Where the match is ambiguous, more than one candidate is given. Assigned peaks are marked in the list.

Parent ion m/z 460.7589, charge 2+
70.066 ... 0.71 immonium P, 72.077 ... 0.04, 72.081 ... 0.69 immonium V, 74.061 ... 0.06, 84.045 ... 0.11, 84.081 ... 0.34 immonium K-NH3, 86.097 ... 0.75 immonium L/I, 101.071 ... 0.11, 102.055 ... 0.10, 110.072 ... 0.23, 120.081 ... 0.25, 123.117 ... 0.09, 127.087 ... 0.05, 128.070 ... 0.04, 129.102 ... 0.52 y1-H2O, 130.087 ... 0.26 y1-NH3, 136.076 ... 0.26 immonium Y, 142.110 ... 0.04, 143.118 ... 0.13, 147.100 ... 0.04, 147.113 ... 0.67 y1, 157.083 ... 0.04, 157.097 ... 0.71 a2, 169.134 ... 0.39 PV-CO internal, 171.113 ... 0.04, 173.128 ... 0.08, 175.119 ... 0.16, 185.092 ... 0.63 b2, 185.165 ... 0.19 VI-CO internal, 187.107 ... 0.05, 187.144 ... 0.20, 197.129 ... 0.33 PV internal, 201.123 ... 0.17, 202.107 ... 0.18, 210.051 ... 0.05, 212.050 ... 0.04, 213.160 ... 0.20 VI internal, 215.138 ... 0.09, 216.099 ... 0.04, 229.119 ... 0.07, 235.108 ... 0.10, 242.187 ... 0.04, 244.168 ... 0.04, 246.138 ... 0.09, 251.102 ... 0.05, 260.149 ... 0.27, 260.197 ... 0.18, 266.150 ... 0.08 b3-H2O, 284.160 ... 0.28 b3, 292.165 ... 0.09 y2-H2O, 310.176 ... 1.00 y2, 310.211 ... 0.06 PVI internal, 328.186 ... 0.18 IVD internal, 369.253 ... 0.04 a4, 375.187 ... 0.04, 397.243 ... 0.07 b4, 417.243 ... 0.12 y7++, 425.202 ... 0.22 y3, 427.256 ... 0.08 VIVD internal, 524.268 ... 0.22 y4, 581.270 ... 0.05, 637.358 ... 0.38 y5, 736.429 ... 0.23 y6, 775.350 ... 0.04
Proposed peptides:
1) SPVIVDYK [0.99]
Modifications: none
Formula: C43H69N9O13
Precursor mass error: +1.9 ppm
Explained intensity: 74%
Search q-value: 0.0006
Precursor neutral mass: 919.503 Da
Order not shown by the fragments: none

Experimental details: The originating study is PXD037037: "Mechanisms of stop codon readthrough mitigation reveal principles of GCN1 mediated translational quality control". The study covers Caenorhabditis elegans and Homo sapiens. Protease used: trypsin. Peptides were fragmented with HCD and the spectra were recorded on Q Exactive HF.